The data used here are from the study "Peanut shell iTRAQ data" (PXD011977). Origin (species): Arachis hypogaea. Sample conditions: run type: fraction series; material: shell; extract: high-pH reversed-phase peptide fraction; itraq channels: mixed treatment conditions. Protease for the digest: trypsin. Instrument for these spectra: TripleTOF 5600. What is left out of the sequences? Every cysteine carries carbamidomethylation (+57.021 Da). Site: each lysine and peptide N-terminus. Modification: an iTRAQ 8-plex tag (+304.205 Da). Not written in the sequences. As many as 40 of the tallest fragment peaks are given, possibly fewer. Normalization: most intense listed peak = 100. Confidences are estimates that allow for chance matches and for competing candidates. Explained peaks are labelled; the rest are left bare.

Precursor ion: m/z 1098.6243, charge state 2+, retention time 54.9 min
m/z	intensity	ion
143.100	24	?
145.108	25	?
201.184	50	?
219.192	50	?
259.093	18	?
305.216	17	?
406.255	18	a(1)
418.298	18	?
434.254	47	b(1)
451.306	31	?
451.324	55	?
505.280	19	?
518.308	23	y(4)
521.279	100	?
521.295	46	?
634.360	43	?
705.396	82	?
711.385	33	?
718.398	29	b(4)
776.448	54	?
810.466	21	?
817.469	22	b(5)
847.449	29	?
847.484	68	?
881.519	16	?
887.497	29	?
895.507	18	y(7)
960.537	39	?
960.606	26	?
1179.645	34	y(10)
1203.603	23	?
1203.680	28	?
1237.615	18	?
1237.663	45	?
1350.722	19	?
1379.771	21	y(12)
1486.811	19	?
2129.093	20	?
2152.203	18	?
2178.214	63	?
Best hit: EAVNVSLGNLLTYPFVR 90%
Modifications: only the fixed ones
Elemental formula: C94[13C]7H162N25[15N]O28
Cleavages seen: 6 of 16
Measured neutral mass: 2195.234 Da
Residues the ladder does not order: A2-N4, S6-L7, G8-L10, L11-Y13, P14-R17